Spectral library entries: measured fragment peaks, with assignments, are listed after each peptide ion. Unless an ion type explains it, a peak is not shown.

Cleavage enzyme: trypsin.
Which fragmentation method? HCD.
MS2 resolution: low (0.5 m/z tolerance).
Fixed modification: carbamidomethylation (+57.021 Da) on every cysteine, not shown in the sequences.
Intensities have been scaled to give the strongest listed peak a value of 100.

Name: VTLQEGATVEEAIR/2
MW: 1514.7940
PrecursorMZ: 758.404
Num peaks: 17
158.15 22 y1-NH3
173.09 21 a2
201.15 24 b2
296.24 34 b3-H2O
342.18 13 y3-NH3
359.24 22 y3
470.33 16 y4-H2O
599.46 12 y5-H2O
617.39 20 y5
716.39 20 y6
817.71 41 y7
888.58 14 y8
945.64 43 y9
1074.80 100 y10
1075.66 14 y10 M+1
1202.68 17 y11
1315.78 13 y12
How sure: confident